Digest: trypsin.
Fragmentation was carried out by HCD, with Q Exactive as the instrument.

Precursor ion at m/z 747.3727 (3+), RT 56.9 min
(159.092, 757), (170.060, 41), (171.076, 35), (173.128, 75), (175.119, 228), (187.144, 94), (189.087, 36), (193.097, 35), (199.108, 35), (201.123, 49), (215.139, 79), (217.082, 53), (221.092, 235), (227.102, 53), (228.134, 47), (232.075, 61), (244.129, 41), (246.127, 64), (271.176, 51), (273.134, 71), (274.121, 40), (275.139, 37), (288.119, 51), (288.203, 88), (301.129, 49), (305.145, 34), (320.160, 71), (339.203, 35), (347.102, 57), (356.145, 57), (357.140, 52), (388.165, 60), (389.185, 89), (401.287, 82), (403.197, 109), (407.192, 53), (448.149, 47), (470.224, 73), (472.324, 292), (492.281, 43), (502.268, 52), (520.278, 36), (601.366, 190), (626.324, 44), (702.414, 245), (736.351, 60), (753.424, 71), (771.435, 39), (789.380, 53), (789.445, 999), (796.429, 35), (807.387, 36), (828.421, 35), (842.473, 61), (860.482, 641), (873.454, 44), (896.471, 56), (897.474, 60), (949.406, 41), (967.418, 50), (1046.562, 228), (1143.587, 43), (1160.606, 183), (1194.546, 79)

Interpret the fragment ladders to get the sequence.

A neutral mass of 2239.096 Da follows from the precursor at m/z 747.3727 with charge 3+.

In the y series, reading runs from the C-terminus and begins at water plus a proton (19.018):
y1 175.119: +156.101 = R
y2 288.203: +113.084 = L/I
y3 401.287: +113.084 = L/I
y4 472.324: +71.037 = A
y5 601.366: +129.042 = E
y6 702.414: +101.048 = T
y7 789.445: +87.031 = S
y8 860.482: +71.037 = A
y9 1046.562: +186.080 = W
y10 1160.606: +114.044 = N
Delta mass, final y ion to intact peptide (MH+): 1079.50 = a gap, left open

Reading the b ions from the N-terminus, with a proton (1.007) as the start:
b2 221.092: +220.085 = possibly G + Y
b3 320.160: +99.068 = V
b4 407.192: +87.032 = S
b5 520.278: +113.086 = L/I
b7 736.351: +216.073 = possibly D + T, or E + S
b8 807.387: +71.036 = A
b9 967.418: +160.031 = C(+57.02)
b11 1194.546: +227.128 = possibly A + R, or L/I + N, or Q + V

Given the precursor mass, the b ion at 967.418 and the y ion at 1160.606 break bonds that are 113.09 apart: L/I

From these steps alone: {220.085}VSL{216.073}AC(cam)LNWASTEALLR. I and L are not distinguished.

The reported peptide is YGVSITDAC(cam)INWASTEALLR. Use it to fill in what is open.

220.085: YG, 220.085 by calculation
216.073: TD, 216.075 by calculation
Its calculated mass is 2239.094 Da, and the precursor gives 2239.096.

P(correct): 99%
Annotation: [(159.092, "immonium W"), (171.076, "int ST-H2O"), (173.128, "int SI-CO"), (175.119, "y1"), (187.144, "int IT-CO"), (189.087, "int ST"), (193.097, "a2"), (201.123, "int SI"), (215.139, "int IT"), (217.082, "int TD"), (221.092, "b2"), (228.134, "int IN"), (232.075, "int AC(cam)"), (244.129, "int GVS"), (246.127, "int C(cam)I-CO"), (271.176, "y2-NH3"), (273.134, "int NW-CO"), (274.121, "int C(cam)I"), (288.119, "int TDA"), (288.203, "y2"), (301.129, "int NW"), (320.160, "b3"), (347.102, "int DAC(cam)"), (388.165, "int C(cam)IN"), (389.185, "b4-H2O"), (401.287, "y3"), (407.192, "b4"), (448.149, "int TDAC(cam)"), (472.324, "y4"), (492.281, "a5"), (502.268, "b5-H2O"), (520.278, "b5"), (601.366, "y5"), (702.414, "y6"), (736.351, "b7"), (771.435, "y7-H2O"), (789.380, "b8-H2O"), (789.445, "y7"), (807.387, "b8"), (842.473, "y8-H2O"), (860.482, "y8"), (949.406, "b9-H2O"), (967.418, "b9"), (1046.562, "y9"), (1143.587, "y10-NH3"), (1160.606, "y10"), (1194.546, "b11")]